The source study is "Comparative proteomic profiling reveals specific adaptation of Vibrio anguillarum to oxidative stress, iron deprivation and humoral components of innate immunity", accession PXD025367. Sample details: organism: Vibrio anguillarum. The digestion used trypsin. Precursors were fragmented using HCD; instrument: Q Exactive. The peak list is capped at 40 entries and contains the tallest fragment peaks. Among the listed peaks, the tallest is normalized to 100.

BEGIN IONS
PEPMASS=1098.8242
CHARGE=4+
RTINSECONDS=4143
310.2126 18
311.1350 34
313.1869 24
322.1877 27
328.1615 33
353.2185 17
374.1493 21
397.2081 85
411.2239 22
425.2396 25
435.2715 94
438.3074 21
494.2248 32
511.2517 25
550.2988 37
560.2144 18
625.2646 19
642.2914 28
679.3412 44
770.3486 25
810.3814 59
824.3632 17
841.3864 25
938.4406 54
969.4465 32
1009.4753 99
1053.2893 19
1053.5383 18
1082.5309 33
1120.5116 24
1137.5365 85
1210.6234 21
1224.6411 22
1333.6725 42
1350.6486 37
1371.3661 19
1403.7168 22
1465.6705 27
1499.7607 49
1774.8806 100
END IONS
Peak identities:
* 322.1877 = y2
* 435.2715 = y3
* 550.2988 = y4
* 679.3412 = y5
* 810.3814 = y6
* 938.4406 = y7
* 1009.4753 = y8
* 1137.5365 = y9
* 1350.6486 = y11
* 1465.6705 = y12
* 1774.8806 = y15
* 1499.7607 = y26++
* 1120.5116 = y9-NH3
* 310.2126 = int(PLV)
* 313.1869 = int(AQL)
* 328.1615 = int(QAQ)
* 353.2185 = int(APLA)
* 374.1493 = int(NMQ)
* 397.2081 = int(PLAD)
* 411.2239 = int(PLAE)
* 425.2396 = int(PLVD)
* 438.3074 = int(KPLV)
* 511.2517 = int(PLADN)
* 642.2914 = int(PLADNM)
Top candidate: LAPLADNMQAQLKPLAENMQAQLKPLVDNVQAQMEDLFR (prob. 90%)
Calculated monoisotopic mass: 4391.2440 Da; Mass error: +5.4 ppm; Intensity explained: 72%; Bond coverage: 12 of 38; Neutral mass: 4391.268 Da